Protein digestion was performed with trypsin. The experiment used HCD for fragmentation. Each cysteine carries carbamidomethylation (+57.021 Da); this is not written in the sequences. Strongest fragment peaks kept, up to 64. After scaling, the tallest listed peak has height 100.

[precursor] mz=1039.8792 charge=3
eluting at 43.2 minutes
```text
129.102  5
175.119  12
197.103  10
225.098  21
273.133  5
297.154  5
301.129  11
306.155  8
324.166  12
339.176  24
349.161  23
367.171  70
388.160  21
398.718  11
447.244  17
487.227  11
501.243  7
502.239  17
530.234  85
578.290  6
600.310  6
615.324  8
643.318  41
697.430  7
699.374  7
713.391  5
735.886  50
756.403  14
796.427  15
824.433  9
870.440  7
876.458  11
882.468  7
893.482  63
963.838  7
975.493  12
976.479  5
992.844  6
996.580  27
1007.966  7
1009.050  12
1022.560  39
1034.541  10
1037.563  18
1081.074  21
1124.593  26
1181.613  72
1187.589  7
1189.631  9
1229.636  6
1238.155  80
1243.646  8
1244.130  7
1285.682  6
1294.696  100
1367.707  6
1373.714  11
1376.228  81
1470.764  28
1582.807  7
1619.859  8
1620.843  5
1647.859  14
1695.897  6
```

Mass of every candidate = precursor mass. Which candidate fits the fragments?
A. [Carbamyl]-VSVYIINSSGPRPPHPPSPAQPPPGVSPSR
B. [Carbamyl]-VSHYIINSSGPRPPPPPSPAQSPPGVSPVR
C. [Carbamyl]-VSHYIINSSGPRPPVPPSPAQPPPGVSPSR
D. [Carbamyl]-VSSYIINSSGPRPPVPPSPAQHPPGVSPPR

The answer is C. How many b and y ions match? 12 for A, 15 for B, 26 for C and 2 for D.

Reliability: 0.99
Peak annotations: 175.119 = y1; 197.103 = SH-CO internal; 225.098 = SH internal; 273.133 = HY-CO internal; 297.154 = PAQ internal; 301.129 = HY internal; 339.176 = a3; 349.161 = b3-H2O; 367.171 = b3; 388.160 = SHY internal; 398.718 = y8^2+; 447.244 = y9^2+; 501.243 = SHYI internal; 502.239 = a4; 530.234 = b4; 578.290 = PPSPAQ internal; 615.324 = a5; 643.318 = b5; 699.374 = y7; 735.886 = y15^2+; 756.403 = b6; 796.427 = y8; 824.433 = b15^2+; 870.440 = b7; 876.458 = y9-NH3; 882.468 = y18^2+; 893.482 = y9; 1009.050 = y20^2+; 1037.563 = y21^2+; 1081.074 = y22^2+; 1124.593 = y23^2+; 1181.613 = y24^2+; 1189.631 = y12; 1229.636 = y25-NH3^2+; 1238.155 = y25^2+; 1285.682 = y26-H2O^2+; 1294.696 = y26^2+; 1367.707 = y27-NH3^2+; 1373.714 = y14; 1376.228 = y27^2+; 1470.764 = y15; 1619.859 = a15; 1647.859 = b15